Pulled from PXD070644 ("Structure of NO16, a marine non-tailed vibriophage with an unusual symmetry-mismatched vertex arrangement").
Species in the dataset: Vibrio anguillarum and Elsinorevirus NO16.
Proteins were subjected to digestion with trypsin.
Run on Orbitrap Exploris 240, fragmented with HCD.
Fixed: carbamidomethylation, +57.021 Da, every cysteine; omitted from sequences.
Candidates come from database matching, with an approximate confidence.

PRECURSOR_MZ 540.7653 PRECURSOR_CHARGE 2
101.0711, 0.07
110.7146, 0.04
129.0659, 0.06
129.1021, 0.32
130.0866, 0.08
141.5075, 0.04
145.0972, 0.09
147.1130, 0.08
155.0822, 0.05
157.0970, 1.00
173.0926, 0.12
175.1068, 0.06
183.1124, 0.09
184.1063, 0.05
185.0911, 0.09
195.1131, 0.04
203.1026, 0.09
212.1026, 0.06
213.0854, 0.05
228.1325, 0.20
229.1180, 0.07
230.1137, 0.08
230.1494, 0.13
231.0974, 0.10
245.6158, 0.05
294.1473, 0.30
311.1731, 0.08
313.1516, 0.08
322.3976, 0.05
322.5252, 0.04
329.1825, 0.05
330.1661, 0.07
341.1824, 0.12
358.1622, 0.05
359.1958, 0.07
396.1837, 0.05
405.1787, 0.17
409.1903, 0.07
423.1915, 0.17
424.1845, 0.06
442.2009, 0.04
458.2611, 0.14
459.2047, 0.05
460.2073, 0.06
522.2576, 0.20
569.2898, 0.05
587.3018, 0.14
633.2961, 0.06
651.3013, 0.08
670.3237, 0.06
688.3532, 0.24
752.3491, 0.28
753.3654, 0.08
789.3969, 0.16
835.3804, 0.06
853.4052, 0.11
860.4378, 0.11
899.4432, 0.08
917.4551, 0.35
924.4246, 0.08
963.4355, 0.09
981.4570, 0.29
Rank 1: VGATTEVEM[Oxidation]K
How sure: very high
Mods: oxidation on M9 | Molecular formula: C44H77N11O18S | Calculated mass: 1079.5169 Da | Intensity explained: 83% | Backbone bonds with an ion: 9 of 9 | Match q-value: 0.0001 | Organism: Vibrio anguillarum | Precursor neutral mass: 1079.516 Da | Order not fixed by the main ion series: none
Labelled peaks: 101.0711: int GA-CO, 129.0659: int GA, 129.1021: a2, 130.0866: y1-NH3, 145.0972: int AT-CO, 147.1130: y1, 155.0822: int AT-H2O, 157.0970: b2, 173.0926: int AT, 175.1068: int TT-CO, 185.0911: int TT-H2O, 203.1026: int TT, 212.1026: int GAT-H2O, 213.0854: int TE-H2O, 228.1325: b3, 229.1180: int EV, 230.1137: int GAT, 230.1494: y2-CH4SO, 231.0974: int TE, 294.1473: y2, 311.1731: b4-H2O, 329.1825: b4, 330.1661: int TEV, 358.1622: int EVE, 405.1787: y3-H2O, 423.1915: y3, 458.2611: y4-CH4SO, 459.2047: int TEVE, 522.2576: y4, 587.3018: y5-CH4SO, 633.2961: y5-H2O, 651.3013: y5, 688.3532: y6-CH4SO, 752.3491: y6, 789.3969: y7-CH4SO, 835.3804: y7-H2O, 853.4052: y7, 860.4378: y8-CH4SO, 917.4551: y9-CH4SO, 924.4246: y8, 963.4355: y9-H2O, 981.4570: y9